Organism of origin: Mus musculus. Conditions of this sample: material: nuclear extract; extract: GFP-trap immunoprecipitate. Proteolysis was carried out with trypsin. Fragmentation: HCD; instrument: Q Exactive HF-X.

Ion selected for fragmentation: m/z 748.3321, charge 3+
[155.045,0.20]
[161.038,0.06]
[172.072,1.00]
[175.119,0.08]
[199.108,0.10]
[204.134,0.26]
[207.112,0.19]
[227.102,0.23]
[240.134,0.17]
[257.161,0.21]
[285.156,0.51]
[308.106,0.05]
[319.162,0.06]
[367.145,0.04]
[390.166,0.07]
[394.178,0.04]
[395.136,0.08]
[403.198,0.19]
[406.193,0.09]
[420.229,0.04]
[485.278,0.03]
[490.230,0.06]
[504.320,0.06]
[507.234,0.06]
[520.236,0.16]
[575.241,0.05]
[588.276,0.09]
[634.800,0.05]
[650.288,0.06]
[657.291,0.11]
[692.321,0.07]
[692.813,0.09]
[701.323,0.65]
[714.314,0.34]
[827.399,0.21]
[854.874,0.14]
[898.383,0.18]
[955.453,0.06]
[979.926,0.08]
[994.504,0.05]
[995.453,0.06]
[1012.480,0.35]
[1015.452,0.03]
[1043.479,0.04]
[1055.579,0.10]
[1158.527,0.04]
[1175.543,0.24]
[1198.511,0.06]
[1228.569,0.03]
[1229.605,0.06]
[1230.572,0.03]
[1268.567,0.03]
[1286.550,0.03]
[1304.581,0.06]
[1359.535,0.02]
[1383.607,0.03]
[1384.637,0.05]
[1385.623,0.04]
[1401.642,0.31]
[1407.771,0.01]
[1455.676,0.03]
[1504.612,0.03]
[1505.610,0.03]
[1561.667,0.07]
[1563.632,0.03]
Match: GNLYSFGCPEYGQLGHNSDGK (very high)
Molecular formula: C97H139N27O33S; Calculated monoisotopic mass: 2241.9749 Da; Explained intensity: 77%; Protein match: Protein RCC2 (Rcc2, Q8BK67); Location: 271-291; Organism: Mus musculus; Precursor neutral mass: 2241.974 Da; Order taken from the database: G1-N2, G7-C8, G20-K21
Fragment annotation: 172.072 is b2, 701.323 is y13(2+), 285.156 is b3, 1012.480 is y10, 714.314 is y7, 1401.642 is y13, 204.134 is y2, 1175.543 is y11, 227.102 is int PE, 257.161 is a3, 827.399 is y8, 155.045 is b2-17, 898.383 is y17(2+), 520.236 is y5, 854.874 is y16(2+), 657.291 is y6, 199.108 is int PE-28, 692.813 is y13-17(2+), 406.193 is y4, 588.276 is y11(2+), 979.926 is y18(2+), 395.136 is int SFGC, 692.321 is y13-18(2+), 390.166 is int PEY, 1561.667 is y15, 319.162 is y3, 955.453 is y9, 161.038 is int GC, 995.453 is y10-17, 1304.581 is y12, 308.106 is int FGC, 1158.527 is y11-17